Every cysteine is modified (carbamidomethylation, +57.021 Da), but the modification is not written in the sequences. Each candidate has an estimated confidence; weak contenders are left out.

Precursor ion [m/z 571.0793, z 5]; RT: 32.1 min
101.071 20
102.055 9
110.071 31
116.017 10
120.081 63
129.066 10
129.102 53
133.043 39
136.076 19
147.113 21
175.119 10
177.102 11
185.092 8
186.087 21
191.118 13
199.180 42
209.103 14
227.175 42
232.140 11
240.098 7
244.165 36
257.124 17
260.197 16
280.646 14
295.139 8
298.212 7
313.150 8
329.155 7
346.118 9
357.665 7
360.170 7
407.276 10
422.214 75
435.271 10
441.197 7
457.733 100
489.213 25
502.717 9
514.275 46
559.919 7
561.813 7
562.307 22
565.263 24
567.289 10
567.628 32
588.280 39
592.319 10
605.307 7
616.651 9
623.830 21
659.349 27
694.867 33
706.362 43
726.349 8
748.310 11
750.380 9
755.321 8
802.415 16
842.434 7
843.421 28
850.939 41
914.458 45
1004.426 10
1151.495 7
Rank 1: KACEVCGQAFPSQAALEEHQKTHPK (0.99)
Monoisotopic mass: 2850.3541 Da
Precursor error: +2.1 ppm
Explained intensity: 47%
Taxon: Homo sapiens
Neutral mass: 2850.360 Da
Residues the ladder does not order: K1-C3, G7-A9, S12-Q13, E17-T22
Peak identities: [(147.113, "y1"), (244.165, "y2"), (191.118, "y3²⁺"), (567.289, "y9²⁺"), (623.830, "y10²⁺"), (659.349, "y11²⁺"), (694.867, "y12²⁺"), (802.415, "y14²⁺"), (850.939, "y15²⁺"), (567.628, "y15³⁺"), (616.651, "y16³⁺"), (360.170, "b3"), (489.213, "b4"), (588.280, "b5"), (748.310, "b6"), (1004.426, "b9"), (502.717, "b9²⁺"), (1151.495, "b10"), (129.102, "y1-H2O"), (750.380, "y13-NH3²⁺"), (257.124, "internal GQA"), (295.139, "internal PSQ-H2O"), (313.150, "internal PSQ"), (346.118, "internal CGQ"), (101.071, "imm(Q)"), (102.055, "imm(E)"), (110.071, "imm(H)"), (120.081, "imm(F)"), (133.043, "imm(C(cam))")]

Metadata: Sample origin: Homo sapiens. Sample conditions: method: strong cation exchange fractionation; extract: strong cation exchange peptide fraction; fraction: SCX fraction X. Enzyme: trypsin. These are HCD spectra.